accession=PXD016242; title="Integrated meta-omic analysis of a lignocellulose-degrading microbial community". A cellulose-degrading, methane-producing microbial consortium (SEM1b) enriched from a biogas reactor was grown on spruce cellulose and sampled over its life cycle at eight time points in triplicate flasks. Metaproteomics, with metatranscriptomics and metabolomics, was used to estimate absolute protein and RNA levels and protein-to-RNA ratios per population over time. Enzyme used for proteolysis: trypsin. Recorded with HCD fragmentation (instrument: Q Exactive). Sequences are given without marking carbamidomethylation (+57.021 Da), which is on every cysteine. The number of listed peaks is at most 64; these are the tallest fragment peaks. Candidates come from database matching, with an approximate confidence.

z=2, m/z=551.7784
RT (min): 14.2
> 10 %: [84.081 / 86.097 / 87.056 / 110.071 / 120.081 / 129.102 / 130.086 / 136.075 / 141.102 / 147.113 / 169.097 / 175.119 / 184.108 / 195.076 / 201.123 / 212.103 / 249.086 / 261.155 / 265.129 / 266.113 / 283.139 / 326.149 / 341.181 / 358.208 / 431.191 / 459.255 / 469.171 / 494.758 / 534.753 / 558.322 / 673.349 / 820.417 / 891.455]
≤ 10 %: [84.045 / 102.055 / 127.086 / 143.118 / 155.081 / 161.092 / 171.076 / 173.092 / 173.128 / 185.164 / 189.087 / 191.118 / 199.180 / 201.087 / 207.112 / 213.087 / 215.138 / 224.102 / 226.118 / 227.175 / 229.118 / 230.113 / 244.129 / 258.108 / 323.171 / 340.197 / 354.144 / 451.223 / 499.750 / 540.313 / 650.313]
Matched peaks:
y1 +K 147.11
y2 +N 261.16
y3 +P 358.21
y4 +T 459.26
y5 +V 558.32
y6 +D 673.35
y7 +F 820.42
y8 +A 891.46
y9^2 +P 494.76
b2 +NP 212.10
b3 +A 283.14
y1-18 129.10
y1-17 130.09
y2-17 244.13
y3-18 340.20
y3-17 341.18
y5-18 540.31
b2-17 195.08
b3-18 265.13
b3-17 266.11
a1 87.06
a2 184.11
PA-28 internal 141.10
PA internal 169.10
VT-28 internal 173.13
VT internal 201.12
PAFD internal 431.19
immonium K-17 84.08
immonium F 120.08
Peptide: NPAFDVTPNK, 0.99
PTMs: none
Elemental formula: C49H75N13O16
Precursor mass error: -2.9 ppm
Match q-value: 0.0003
Protein match: Methylthioribose-1-phosphate isomerase (mtnA, A3DD27)
Neutral mass: 1101.542 Da